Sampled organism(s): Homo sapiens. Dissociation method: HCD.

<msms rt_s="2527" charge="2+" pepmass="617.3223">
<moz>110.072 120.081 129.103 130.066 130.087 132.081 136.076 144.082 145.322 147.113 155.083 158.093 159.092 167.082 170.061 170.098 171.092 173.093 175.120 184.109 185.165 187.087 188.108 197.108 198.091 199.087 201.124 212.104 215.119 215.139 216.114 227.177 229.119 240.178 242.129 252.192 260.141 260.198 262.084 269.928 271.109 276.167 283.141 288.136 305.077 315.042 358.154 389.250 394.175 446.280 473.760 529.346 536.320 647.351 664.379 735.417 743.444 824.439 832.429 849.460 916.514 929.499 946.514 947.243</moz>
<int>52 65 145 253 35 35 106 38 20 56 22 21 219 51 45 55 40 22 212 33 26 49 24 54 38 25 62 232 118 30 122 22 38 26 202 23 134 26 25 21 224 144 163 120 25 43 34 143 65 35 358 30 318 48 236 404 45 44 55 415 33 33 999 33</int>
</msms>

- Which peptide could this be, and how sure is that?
  WTPNAQFITR
Assignment confidence: confident

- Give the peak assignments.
  - y8+, 946.514
- y7+, 849.460
- y6+, 735.417
- y8++, 473.760
- y4+, 536.320
- y5+, 664.379
- int. PN, 212.104
- imm(W), 159.092
- y1+, 175.120
- int. PNA, 283.141
- y2+, 276.167
- y3+, 389.250
- a2+, 260.141
- b2+, 288.136
- imm(F), 120.081
- y7-NH3+, 832.429
- y5-NH3+, 647.351
- int. PN-CO, 184.109
- int. IT, 215.139
- y1-NH3+, 158.093